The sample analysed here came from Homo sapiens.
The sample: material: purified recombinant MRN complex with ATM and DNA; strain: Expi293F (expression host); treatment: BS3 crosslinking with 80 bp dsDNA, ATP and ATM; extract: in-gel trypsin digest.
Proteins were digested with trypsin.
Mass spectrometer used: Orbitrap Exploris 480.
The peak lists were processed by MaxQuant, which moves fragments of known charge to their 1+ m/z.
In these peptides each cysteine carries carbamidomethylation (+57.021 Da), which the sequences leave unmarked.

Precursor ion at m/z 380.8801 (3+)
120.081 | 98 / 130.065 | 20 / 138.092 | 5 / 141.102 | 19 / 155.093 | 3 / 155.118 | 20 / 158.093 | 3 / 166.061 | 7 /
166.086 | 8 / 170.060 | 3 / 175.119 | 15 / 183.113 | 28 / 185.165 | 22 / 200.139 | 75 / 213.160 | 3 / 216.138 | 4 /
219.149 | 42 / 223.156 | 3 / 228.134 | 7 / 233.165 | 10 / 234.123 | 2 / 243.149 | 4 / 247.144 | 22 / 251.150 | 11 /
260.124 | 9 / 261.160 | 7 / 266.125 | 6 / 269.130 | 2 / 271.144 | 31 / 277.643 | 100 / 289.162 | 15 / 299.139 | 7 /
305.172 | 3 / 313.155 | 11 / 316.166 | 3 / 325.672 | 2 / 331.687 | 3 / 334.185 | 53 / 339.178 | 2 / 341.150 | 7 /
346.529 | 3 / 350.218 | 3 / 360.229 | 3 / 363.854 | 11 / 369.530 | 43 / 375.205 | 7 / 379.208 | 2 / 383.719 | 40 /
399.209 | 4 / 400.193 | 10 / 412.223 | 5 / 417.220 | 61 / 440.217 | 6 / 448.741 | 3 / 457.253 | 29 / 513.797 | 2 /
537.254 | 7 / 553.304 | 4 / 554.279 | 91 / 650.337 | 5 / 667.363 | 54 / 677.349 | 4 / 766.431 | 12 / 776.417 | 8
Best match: NLFVIHQNR (confidence 99%)
Chemical formula: C51H81N17O13
Bonds covered: 8 of 8
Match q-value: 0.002
Protein match: Double-strand break repair protein MRE11 (MRE11, P49959)
Taxon: Homo sapiens
Termini: one end was not made by the enzyme
Order not fixed by the main ion series: none
Assigned peaks: 120.081 is immonium F; 158.093 is y1-NH3+; 175.119 is y1+; 185.165 is internal VI-CO; 200.139 is a2+; 213.160 is internal VI; 219.149 is internal FV-CO; 223.156 is internal IH-CO; 228.134 is b2+; 233.165 is internal LF-CO; 247.144 is internal FV; 251.150 is internal IH; 261.160 is internal LF; 266.125 is internal HQ; 269.130 is y4-NH3++; 277.643 is y4++; 289.162 is y2+; 305.172 is y7+++; 325.672 is y5-NH3++; 334.185 is y5++; 350.218 is internal VIH; 360.229 is internal LFV; 375.205 is b3+; 379.208 is internal IHQ; 383.719 is y6++; 399.209 is y3-H2O+; 400.193 is y3-NH3+; 417.220 is y3+; 448.741 is y7-NH3++; 457.253 is y7++; 513.797 is y8++; 537.254 is y4-NH3+; 554.279 is y4+; 650.337 is y5-NH3+; 667.363 is y5+; 766.431 is y6+